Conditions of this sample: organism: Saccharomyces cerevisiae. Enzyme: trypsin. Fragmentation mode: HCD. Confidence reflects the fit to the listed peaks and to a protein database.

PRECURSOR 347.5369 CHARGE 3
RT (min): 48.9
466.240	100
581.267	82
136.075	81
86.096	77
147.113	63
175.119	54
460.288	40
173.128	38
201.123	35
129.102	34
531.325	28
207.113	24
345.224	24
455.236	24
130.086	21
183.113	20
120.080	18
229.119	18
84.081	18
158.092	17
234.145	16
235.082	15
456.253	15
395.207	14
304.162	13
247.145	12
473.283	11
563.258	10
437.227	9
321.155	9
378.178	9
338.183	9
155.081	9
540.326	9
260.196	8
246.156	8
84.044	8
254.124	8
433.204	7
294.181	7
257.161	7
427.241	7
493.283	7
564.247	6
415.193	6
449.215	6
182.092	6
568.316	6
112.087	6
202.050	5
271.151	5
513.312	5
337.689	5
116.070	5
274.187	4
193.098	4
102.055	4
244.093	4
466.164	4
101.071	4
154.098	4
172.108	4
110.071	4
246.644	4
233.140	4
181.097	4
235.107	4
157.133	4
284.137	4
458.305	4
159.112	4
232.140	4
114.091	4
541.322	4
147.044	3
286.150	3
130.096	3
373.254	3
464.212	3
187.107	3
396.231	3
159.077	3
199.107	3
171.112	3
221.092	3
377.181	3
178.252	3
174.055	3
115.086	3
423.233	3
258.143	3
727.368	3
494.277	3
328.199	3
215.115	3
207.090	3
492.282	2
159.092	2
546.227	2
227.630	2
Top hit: NRPSIQVAR - confident
PTMs: none; Calculated mass: 1039.5887 Da; Precursor error: +0.2 ppm; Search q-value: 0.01; Order taken from the database: N1-R2, P3-S4
Peak labels: {"Imm-Q-17": 84.044, "Imm-L/I": 86.096, "Imm-Q": 101.071, "Imm-R-17": 112.087, "y1-17": 158.092, "y1": 175.119, "y2": 246.156, "b2-17": 254.124, "b2": 271.151, "y3-17": 328.199, "y3": 345.224, "a4": 427.241, "b4-18": 437.227, "b4": 455.236, "y4-17": 456.253, "y4": 473.283, "a5": 540.326, "b5": 568.316}